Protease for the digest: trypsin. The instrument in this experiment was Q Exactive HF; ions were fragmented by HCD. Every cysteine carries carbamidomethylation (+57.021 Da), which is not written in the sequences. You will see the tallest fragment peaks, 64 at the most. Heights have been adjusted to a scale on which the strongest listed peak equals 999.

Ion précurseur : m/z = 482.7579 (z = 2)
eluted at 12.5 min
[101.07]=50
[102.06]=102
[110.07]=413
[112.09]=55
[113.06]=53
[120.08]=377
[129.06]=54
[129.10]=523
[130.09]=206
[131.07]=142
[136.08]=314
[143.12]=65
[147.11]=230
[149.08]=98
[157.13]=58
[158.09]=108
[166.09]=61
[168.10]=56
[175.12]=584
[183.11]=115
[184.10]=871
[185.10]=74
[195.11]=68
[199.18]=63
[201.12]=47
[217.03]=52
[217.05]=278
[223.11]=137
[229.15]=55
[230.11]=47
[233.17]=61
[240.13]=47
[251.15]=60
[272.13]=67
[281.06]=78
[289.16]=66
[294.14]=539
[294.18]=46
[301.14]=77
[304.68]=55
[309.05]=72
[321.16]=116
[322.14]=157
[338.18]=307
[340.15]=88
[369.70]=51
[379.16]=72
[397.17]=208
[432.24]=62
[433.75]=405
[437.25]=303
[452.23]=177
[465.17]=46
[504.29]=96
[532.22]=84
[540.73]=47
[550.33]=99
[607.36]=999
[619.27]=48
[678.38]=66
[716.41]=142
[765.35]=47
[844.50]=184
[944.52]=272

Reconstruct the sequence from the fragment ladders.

A neutral mass of 963.501 Da follows from the precursor at m/z 482.7579 with charge 2+.

The y-ion series, read from the C-terminus, with a start of 19.018 (water plus a proton):
y1 175.12: +156.10 = R
y2 338.18: +163.06 = Y
y3 437.25: +99.07 = V
y4 550.33: +113.08 = L/I
y5 607.36: +57.03 = G
Final y -> MH+: 357.15 = a gap, not read here

From these steps alone: [357.15 Da]GLVYR. Leu and Ile weigh the same, so both are written L.

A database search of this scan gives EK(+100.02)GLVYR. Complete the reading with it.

EK(+100.02) weighs 357.154, for the gap of 357.15.
Calculated mass 963.503 Da; observed 963.501 Da.

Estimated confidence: 0.90
Annotated peaks:
- y1, 175.12
- y2, 338.18
- y3, 437.25
- y4, 550.33
- y5, 607.36
- y1-NH3, 158.09
- y2-NH3, 321.16
- b2-H2O, 340.15
- b3-H2O, 397.17
- a1, 102.06
- imm. R-NH3, 112.09
- imm. Y, 136.08